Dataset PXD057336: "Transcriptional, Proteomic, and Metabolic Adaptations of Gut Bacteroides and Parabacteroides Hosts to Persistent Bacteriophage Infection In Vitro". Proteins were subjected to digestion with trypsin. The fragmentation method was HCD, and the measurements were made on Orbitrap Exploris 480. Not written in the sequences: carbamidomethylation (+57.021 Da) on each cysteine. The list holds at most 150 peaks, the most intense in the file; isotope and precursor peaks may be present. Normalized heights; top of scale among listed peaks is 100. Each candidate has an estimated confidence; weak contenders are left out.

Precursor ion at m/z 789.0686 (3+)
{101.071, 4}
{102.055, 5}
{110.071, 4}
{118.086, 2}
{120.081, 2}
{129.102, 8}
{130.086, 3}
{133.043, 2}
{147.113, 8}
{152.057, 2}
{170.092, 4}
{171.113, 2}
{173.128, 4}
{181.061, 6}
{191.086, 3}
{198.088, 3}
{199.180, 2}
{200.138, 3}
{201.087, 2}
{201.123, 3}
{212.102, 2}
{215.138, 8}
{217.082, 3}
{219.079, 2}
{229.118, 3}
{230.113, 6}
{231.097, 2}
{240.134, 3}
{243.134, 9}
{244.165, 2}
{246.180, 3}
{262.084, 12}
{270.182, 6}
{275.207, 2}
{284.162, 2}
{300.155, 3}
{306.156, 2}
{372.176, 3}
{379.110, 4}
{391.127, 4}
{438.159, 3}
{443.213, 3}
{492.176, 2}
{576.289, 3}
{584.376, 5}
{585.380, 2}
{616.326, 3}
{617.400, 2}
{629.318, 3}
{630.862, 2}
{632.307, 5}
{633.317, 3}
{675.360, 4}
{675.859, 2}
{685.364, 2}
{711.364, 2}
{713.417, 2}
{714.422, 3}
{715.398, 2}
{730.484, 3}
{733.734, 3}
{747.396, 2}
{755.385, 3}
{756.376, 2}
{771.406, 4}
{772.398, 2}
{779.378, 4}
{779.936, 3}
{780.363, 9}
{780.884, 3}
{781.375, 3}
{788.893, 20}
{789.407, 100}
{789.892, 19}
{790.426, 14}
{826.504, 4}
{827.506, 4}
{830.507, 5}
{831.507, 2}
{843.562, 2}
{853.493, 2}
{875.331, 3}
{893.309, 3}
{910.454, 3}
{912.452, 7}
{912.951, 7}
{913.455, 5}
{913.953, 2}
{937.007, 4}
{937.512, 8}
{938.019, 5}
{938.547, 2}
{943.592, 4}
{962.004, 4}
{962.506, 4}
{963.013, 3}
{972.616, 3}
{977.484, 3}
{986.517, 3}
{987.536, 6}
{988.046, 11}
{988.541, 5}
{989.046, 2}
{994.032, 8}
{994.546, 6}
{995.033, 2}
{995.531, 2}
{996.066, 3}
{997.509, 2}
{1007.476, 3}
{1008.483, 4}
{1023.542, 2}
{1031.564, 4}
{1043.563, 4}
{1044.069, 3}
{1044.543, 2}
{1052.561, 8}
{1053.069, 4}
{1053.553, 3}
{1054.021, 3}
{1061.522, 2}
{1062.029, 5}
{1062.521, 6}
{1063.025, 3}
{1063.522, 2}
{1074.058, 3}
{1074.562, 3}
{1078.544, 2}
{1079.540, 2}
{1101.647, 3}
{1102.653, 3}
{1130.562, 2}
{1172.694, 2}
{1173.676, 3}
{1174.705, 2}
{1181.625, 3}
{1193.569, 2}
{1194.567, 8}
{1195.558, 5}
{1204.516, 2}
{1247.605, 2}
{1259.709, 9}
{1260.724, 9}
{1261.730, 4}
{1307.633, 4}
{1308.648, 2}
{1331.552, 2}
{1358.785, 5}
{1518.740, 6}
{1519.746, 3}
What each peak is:
- b2+, 262.08
- y18++ isotope, 988.05
- y11+, 1259.71
- y1-H2O+, 129.10
- y17++ isotope, 937.51
- y1+, 147.11
- y18++, 987.54
- y18++ 2nd isotope, 988.54
- y17++ 2nd isotope, 938.02
- y12+, 1358.79
- imm E, 102.06
- imm Q, 101.07
- y17++, 937.01
- b3+, 391.13
- y1-NH3+, 130.09
- y9+, 1101.65
- b2-CH4SO+, 198.09
- y9+ isotope, 1102.65
- y6+, 730.48
- y7+, 843.56
- y2+, 275.21
- y18++ 3rd isotope, 989.05
- y5+, 617.40
- y10+, 1172.69
- b4+, 492.18
Interpretation: NM[+15.9949]ETGEQSLVSAEELIQTLKK selected as M+1
How sure: 50%
Alternative assignments: NM[+15.9949]ETGEQ[+0.9840]SLVSAEELIQTLKK, probability 35%
From protein: Histidine--tRNA ligase (hisS, A0A6N2VE59); Observed mass: 2364.184 Da (M+1 peak)